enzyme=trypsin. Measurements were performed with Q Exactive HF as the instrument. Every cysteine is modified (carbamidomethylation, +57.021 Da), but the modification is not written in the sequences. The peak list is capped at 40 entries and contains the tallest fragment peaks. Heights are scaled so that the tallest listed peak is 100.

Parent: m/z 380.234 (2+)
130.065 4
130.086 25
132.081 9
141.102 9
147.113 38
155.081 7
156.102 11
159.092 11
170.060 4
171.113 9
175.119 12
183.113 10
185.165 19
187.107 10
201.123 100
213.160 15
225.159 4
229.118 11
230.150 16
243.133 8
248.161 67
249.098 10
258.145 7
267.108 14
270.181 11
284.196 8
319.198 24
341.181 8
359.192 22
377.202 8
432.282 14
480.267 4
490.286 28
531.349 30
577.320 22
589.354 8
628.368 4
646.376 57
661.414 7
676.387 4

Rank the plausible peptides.
IGVLETK (confidence 0.99)

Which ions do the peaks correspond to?
y_1-17 130.09, y_1 147.11, b_2 171.11, internal VL-28 185.17, internal VL 213.16, y_2-18 230.15, internal LE 243.13, y_2 248.16, b_3 270.18, y_3-18 359.19, y_3 377.20, y_4 490.29, y_5 589.35, y_6-18 628.37, y_6 646.38

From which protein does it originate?
Peroxisomal and mitochondrial division factor 2 (KK1_005980, A0A151U232), residues 155 to 161.